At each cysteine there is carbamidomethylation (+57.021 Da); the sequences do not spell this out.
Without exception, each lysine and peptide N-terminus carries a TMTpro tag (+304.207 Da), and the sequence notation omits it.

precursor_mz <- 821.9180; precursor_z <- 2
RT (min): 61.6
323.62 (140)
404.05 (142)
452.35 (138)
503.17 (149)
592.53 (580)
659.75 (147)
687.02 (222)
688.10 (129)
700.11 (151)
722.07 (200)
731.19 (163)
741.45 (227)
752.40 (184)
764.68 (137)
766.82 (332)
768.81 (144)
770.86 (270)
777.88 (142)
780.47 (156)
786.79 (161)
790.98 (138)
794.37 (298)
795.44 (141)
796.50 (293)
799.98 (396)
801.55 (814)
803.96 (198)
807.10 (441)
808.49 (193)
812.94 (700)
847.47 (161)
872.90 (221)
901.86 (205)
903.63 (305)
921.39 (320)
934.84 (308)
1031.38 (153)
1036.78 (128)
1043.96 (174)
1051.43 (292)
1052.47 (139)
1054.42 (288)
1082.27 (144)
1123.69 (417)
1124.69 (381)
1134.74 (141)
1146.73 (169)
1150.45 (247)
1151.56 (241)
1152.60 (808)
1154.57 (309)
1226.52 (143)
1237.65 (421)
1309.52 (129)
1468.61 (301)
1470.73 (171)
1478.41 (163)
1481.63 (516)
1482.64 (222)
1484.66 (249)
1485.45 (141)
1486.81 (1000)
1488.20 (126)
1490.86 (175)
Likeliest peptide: TSVESIMATEDR (0.99)
PTMs: only the fixed ones
Chemical formula: C61[13C]7H116N16[15N]2O26S
Precursor error: +0.6 ppm
Intensity explained: 24%
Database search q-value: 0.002
Taxon: Mus musculus
Measured neutral mass: 1641.821 Da
Peptide ends: one end was not made by the enzyme
Stretches of unproven order: E4-S5, M7-A8, T9-D11
Marked peaks:
323.62 (140) ?
404.05 (142) ?
452.35 (138) ?
503.17 (149) y4-NH3
592.53 (580) b3
659.75 (147) ?
687.02 (222) ?
688.10 (129) ?
700.11 (151) ?
722.07 (200) y6
731.19 (163) ?
741.45 (227) ?
752.40 (184) ?
764.68 (137) ?
766.82 (332) ?
768.81 (144) ?
770.86 (270) ?
777.88 (142) ?
780.47 (156) a5
786.79 (161) ?
790.98 (138) ?
794.37 (298) ?
795.44 (141) ?
796.50 (293) ?
799.98 (396) ?
801.55 (814) ?
803.96 (198) ?
807.10 (441) ?
808.49 (193) b5
812.94 (700) precursor-H2O++
847.47 (161) ?
872.90 (221) ?
901.86 (205) ?
903.63 (305) ?
921.39 (320) b6
934.84 (308) ?
1031.38 (153) ?
1036.78 (128) ?
1043.96 (174) ?
1051.43 (292) y9
1052.47 (139) ?
1054.42 (288) ?
1082.27 (144) ?
1123.69 (417) b8
1124.69 (381) ?
1134.74 (141) ?
1146.73 (169) ?
1150.45 (247) y10
1151.56 (241) ?
1152.60 (808) ?
1154.57 (309) ?
1226.52 (143) ?
1237.65 (421) y11
1309.52 (129) ?
1468.61 (301) b11
1470.73 (171) ?
1478.41 (163) ?
1481.63 (516) ?
1482.64 (222) ?
1484.66 (249) ?
1485.45 (141) ?
1486.81 (1000) ?
1488.20 (126) ?
1490.86 (175) ?

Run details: The sample comes from Mus musculus. The sample: material: liver; mixed channels: liver from 8 mouse strains (129S1/SvImJ, A/J, C57BL/6J, CAST/EiJ, NOD/ShiLtJ, NZO/HlLtJ, PWK/PhJ, WSB/EiJ). Proteolysis was carried out with trypsin. Run on Orbitrap Eclipse, fragmented with CID. Fragments were measured at unit resolution, so match them within 0.5 m/z.